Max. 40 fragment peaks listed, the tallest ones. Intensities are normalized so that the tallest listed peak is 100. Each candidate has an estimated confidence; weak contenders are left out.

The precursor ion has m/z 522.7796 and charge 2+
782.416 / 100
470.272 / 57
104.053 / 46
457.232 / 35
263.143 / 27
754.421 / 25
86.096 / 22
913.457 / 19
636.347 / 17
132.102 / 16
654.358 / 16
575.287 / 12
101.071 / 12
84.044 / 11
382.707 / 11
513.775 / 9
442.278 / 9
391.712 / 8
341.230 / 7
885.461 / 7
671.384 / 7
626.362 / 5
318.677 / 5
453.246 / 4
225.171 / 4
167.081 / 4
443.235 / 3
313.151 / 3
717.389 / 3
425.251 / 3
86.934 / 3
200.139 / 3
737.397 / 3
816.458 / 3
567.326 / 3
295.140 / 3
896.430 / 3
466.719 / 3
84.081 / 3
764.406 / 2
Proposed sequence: RLAEPSQML
Confidence in the match: confident, 99%
Runners-up: none close
Modifications: none; Theoretical neutral mass: 1043.5434 Da; Precursor error: +1.2 ppm; Species: Homo sapiens; Order taken from the database: R1-A3
Ions assigned: [(132.102, "y1+ +L"), (263.143, "y2+ +M"), (575.287, "y5+ +PSQ"), (341.230, "b3+ +RLA"), (470.272, "b4+ +E"), (567.326, "b5+ +P"), (654.358, "b6+ +S"), (782.416, "b7+ +Q"), (391.712, "b7++"), (913.457, "b8+ +M"), (457.232, "b8++"), (453.246, "b4-NH3+"), (636.347, "b6-H2O+"), (318.677, "b6-H2O++"), (764.406, "b7-H2O+"), (382.707, "b7-H2O++"), (896.430, "b8-NH3+"), (442.278, "a4+"), (626.362, "a6+"), (754.421, "a7+"), (885.461, "a8+"), (513.775, "precursor-H2O++"), (295.140, "internal PSQ-H2O"), (313.151, "internal PSQ"), (84.044, "imm E-H2O"), (86.096, "imm L/I"), (101.071, "imm Q"), (104.053, "imm M")]

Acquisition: The biological material was derived from Homo sapiens. Enzyme field: none; sample not digested. Spectra were recorded on Orbitrap Fusion using HCD fragmentation.